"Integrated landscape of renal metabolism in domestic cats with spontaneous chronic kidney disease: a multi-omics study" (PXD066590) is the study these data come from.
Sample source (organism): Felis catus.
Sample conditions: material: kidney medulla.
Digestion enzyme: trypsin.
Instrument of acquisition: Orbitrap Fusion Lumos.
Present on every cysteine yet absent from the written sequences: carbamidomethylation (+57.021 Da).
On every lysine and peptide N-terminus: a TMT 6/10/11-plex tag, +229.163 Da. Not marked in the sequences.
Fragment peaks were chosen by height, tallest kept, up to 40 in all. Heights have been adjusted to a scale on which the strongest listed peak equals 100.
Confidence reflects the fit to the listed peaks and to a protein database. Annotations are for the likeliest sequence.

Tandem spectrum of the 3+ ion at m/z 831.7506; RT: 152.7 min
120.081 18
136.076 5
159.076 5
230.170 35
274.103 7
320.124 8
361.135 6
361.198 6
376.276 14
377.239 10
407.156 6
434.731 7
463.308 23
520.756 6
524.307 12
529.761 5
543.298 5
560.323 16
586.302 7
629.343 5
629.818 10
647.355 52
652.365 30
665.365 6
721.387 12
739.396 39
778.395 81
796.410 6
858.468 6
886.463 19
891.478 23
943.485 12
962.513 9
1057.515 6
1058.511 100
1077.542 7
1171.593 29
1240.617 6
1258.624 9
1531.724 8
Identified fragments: y1 (376.276), y2 (463.308), y3 (560.323), y4 (647.355), y5 (778.395), y6 (891.478), y7 (962.513), y8 (1077.542), b1 (377.239), b2 (524.307), b3 (652.365), b4 (739.396), b5 (886.463), b6 (943.485), b7 (1058.511), b8 (1171.593), b9 (1258.624), b12 (1531.724), y3-NH3 (543.298), y4-H2O (629.343), b4-H2O (721.387), b9-H2O (1240.617), a5 (858.468), internal-SA (159.076), internal-SAD (274.103), internal-FGD (320.124), internal-SSAD (361.135), internal-SFGD (407.156), F immonium (120.081), intact tag (230.170)
Best hit: FFQSFGDLSSADAIMSN(-17.03)SK
Match confidence: moderate, 75%
Measured neutral mass: 2492.230 Da